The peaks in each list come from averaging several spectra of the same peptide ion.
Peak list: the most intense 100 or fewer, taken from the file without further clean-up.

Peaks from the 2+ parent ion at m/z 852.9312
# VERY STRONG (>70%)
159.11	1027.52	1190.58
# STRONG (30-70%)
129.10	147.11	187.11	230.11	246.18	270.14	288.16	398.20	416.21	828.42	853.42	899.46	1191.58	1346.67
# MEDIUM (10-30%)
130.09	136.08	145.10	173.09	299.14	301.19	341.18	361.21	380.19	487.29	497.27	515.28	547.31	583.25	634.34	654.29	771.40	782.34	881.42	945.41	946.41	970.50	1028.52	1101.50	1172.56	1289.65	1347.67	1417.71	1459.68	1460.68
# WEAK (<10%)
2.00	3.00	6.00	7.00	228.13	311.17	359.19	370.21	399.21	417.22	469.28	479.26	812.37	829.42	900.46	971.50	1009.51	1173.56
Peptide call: SVTAGVYGAAGHSSVDVK (confident)
Elemental formula: C73H117N21O26
Bond coverage: 15 of 17
Protein match: Antigen 43 (flu, P39180)
Residues: 791-808
Organism: Escherichia coli
Order not fixed by the main ion series: S1-V2, S14-V15
Fragment matches: 1190.58 (y12), 159.11 (a2), 1027.52 (y11), 187.11 (b2), 398.20 (b5-H2O), 246.18 (y2), 1191.58 (y12 iso1), 270.14 (b3-H2O), 230.11 (int TAG), 288.16 (b3), 416.21 (b5), 147.11 (y1), 828.42 (y8), 899.46 (y9), 1346.67 (y14), 129.10 (y1-H2O), 341.18 (b4-H2O), 1028.52 (y11 iso1), 634.34 (y6), 497.27 (b6-H2O), 173.09 (int TA), 136.08 (Y immonium), 970.50 (y10), 1347.67 (y14 iso1), 771.40 (y7), 1459.68 (b16), 361.21 (y3), 130.09 (y1-NH3), 515.28 (b6), 547.31 (y5), 145.10 (int TA-CO), 487.29 (a6), 1460.68 (b16 iso1), 1289.65 (y13), 1417.71 (y15), 399.21 (b5-H2O iso1), 900.46 (y9 iso1), 829.42 (y8 iso1), 228.13 (int AGV), 1009.51 (y11-H2O), 971.50 (y10 iso1), 417.22 (b5 iso1), 359.19 (b4)

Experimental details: Sample species: Escherichia coli. Spectra were acquired by HCD fragmentation.